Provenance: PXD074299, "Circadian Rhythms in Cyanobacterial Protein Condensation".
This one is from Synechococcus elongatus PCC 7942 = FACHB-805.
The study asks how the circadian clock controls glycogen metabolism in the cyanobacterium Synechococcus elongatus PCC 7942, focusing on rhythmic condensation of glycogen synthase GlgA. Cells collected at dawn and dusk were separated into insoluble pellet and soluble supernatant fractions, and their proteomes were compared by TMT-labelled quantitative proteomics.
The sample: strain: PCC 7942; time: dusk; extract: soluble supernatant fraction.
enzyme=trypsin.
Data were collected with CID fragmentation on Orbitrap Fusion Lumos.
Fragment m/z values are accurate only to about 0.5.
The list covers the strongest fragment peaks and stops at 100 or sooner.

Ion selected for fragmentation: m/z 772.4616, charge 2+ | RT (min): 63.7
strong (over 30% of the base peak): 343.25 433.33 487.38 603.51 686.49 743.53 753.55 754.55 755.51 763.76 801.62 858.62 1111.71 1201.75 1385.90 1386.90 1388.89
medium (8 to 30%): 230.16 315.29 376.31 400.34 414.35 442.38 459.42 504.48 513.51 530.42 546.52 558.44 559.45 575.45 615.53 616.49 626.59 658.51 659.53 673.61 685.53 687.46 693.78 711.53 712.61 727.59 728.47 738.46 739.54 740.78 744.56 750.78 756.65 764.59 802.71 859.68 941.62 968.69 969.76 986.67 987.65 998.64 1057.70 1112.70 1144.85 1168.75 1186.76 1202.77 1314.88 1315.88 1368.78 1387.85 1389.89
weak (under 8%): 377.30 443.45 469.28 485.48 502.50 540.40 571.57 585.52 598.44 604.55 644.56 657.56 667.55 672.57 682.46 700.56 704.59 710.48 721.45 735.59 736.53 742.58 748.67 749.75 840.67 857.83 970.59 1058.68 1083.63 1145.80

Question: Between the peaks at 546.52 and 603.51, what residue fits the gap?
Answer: A difference of 56.99 is observed; it matches glycine (G), residue mass 57.02.

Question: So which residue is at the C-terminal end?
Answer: K = lysine.

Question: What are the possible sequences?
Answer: (tmt)-IGSAQGPTGLGK(tmt)
Probability correct: 99%

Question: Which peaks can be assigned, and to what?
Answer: 315.29 -> a1, 343.25 -> b1, 376.31 -> y1, 377.30 -> y1 13C, 400.34 -> b2, 433.33 -> y2, 459.42 -> a3, 469.28 -> b3-H2O, 487.38 -> b3, 530.42 -> a4, 540.40 -> b4-H2O, 546.52 -> y3, 558.44 -> b4, 559.45 -> b4 13C, 585.52 -> y4-H2O, 603.51 -> y4, 604.55 -> y4 13C, 658.51 -> a5, 686.49 -> b5, 704.59 -> y5, 743.53 -> b6, 744.56 -> b6 13C, 763.76 -> parent-H2O^2, 801.62 -> y6, 802.71 -> y6 13C, 858.62 -> y7, 859.68 -> y7 13C, 941.62 -> b8, 968.69 -> y8-H2O, 986.67 -> y8, 987.65 -> y8 13C, 998.64 -> b9, 1057.70 -> y9, 1058.68 -> y9 13C, 1083.63 -> a10, 1111.71 -> b10, 1112.70 -> b10 13C, 1144.85 -> y10, 1145.80 -> y10 13C, 1168.75 -> b11, 1201.75 -> y11, 1202.77 -> y11 13C

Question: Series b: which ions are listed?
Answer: b1, b2, b3, b4, b5, b6, b8, b9, b10 and b11.

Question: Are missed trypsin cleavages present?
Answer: No missed sites.

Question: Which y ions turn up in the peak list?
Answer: y1, y2, y3, y4, y5, y6, y7, y8, y9, y10 and y11.

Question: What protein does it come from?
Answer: Photosystem II CP43 reaction center protein (psbC, P11004), residues 316 to 327; the same sequence is also encoded elsewhere (other genes: 1).